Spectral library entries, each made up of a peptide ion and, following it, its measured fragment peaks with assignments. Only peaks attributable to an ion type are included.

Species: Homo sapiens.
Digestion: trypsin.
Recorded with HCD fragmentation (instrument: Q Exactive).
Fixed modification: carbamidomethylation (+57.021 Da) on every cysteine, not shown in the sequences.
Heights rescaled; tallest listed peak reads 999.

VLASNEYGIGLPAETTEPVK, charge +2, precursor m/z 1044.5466
147.113 38 y1
185.165 103 a2
202.082 37 SN internal
213.159 158 b2
244.092 48 NE internal
284.196 65 b3
298.139 33 PAE internal
331.124 63 SNE internal
343.233 198 y3
399.186 35 PAET internal
402.161 67 ASNE internal
407.156 34 NEY internal
454.266 37 y4-H2O
468.244 51 b5-NH3
472.275 43 y4
494.188 26 SNEY internal
573.323 49 y5
596.304 29 b6-H2O
597.285 92 b6-NH3
614.314 76 b6
629.277 77 PAETTE internal
674.370 105 y6
760.349 32 b7-NH3
777.375 39 b7
803.412 62 y7
816.387 28 b8-H2O
817.371 65 b8-NH3
834.396 70 b8
874.455 26 y8
929.468 28 b9-H2O
930.453 34 b9-NH3
947.484 36 b9
953.493 34 y9-H2O
971.501 999 y9
986.490 25 b10-H2O
987.476 25 b10-NH3
1004.501 46 b10
1084.586 144 y10
1123.598 28 y11-H2O
1141.607 972 y11
1254.691 159 y12
1311.713 574 y13
1474.775 347 y14
1603.818 81 y15
1717.862 46 y16
1804.889 36 y17
Chance of being right: 99%

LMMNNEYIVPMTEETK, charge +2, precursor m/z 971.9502
104.053 41 immonium M
129.102 27 y1-H2O
147.113 21 y1
217.137 113 a2
229.091 27 NN internal
245.132 117 b2
246.090 38 MN internal
248.161 38 y2
330.147 22 PMT internal
358.135 34 NNE internal
359.193 22 y3-H2O
360.134 39 MNN internal
377.130 20 MMN internal
377.202 26 y3
407.156 34 NEY internal
459.189 31 PMTE internal
489.175 39 MNNE internal
506.246 36 y4
520.238 19 NEYI internal
521.197 27 NNEY internal
587.231 46 b5-NH3
588.232 76 PMTEE internal
607.291 82 y5
689.278 44 PMTEET internal
716.271 76 b6-NH3
733.293 28 b6
738.328 23 y6
817.373 70 y7-H2O
835.384 999 y7
879.336 38 b7-NH3
896.359 27 b7
916.443 29 y8-H2O
934.453 352 y8
992.419 18 b8-NH3
1047.536 207 y9
1210.600 251 y10
1321.624 21 y11-H2O
1339.640 66 y11
1453.683 39 y12
1567.728 31 y13
1698.771 18 y14
Chance of being right: 99%